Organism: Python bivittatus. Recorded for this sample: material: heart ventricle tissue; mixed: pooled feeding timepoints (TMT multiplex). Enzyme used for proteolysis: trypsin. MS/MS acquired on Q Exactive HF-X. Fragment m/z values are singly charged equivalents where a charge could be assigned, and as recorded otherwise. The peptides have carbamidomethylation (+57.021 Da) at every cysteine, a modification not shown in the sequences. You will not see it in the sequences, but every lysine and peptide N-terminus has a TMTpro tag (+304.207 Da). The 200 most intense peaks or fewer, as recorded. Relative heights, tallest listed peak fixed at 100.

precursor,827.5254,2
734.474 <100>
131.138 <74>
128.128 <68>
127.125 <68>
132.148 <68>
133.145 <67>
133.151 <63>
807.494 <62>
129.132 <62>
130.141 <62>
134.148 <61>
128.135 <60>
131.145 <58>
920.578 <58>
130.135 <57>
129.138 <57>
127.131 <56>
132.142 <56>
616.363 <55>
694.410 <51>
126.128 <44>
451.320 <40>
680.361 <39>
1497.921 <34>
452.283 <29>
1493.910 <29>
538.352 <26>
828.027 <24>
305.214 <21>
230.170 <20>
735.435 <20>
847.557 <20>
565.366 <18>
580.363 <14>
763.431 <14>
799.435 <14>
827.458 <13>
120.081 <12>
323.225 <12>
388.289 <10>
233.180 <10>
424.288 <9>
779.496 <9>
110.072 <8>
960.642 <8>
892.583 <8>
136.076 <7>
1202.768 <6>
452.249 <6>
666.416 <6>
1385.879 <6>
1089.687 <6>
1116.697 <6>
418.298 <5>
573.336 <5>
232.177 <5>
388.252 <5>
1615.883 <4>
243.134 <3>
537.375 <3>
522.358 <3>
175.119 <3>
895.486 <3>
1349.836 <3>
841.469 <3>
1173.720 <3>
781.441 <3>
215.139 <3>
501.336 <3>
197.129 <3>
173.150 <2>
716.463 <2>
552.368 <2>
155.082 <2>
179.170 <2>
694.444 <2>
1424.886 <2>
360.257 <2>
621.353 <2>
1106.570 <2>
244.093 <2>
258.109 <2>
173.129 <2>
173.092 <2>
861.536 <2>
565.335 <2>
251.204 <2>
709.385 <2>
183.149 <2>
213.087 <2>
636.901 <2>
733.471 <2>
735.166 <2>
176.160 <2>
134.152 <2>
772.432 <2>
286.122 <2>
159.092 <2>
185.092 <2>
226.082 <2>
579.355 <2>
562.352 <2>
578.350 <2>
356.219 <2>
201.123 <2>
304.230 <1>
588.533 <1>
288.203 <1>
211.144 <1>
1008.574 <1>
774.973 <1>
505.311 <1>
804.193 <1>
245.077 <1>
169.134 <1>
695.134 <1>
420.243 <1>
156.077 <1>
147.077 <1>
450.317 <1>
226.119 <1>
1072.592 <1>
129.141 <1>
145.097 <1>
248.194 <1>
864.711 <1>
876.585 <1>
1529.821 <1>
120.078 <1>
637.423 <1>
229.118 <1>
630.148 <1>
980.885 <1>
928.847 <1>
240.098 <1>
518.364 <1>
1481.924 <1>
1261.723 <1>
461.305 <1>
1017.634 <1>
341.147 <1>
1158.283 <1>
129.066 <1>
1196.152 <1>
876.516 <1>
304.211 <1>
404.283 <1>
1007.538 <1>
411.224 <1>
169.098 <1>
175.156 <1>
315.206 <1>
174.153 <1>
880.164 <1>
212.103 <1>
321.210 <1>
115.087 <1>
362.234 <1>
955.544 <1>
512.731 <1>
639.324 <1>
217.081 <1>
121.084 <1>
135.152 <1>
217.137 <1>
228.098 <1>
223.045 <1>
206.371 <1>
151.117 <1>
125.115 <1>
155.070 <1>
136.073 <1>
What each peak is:
mz,ion
451.320,y1 +K
538.352,y2 +S
637.423,y3 +V
734.474,y4 +P
847.557,y5 +L
960.642,y6 +L
1089.687,y7 +E
1202.768,y8 +L
452.283,b1 +F
565.366,b2 +L
694.410,b3 +E
807.494,b4 +L
920.578,b5 +L
1017.634,b6 +P
1116.697,b7 +V
716.463,y4-H2O
537.375,a2
666.416,a3
779.496,a4
892.583,a5
169.134,PV-CO internal
183.149,LP-CO internal
197.129,PV internal
211.144,LP internal
215.139,LE-CO internal
243.134,LE internal
356.219,LEL internal
120.081,immonium F
305.214,intact tag
126.128,reporter
127.125,reporter
127.131,reporter
128.128,reporter
128.135,reporter
129.132,reporter
129.138,reporter
129.141,reporter
130.135,reporter
130.141,reporter
131.138,reporter
131.145,reporter
132.142,reporter
132.148,reporter
133.145,reporter
133.151,reporter
134.148,reporter
134.152,reporter
135.152,reporter
121.084,immonium F 13C
Sequences that fit:
1. FLELLPVSK: near certain
Chemical formula: C67[13C]14H134N12[15N]4O19
Precursor mass error: +0.0 ppm
Intensity explained: 75%
Cleavages seen: 8 of 8
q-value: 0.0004
Protein match: Mediator of RNA polymerase II transcription subunit 23 (MED23, A0A9F2NPH4)
Protein positions: 699-707
Residues the ladder does not order: none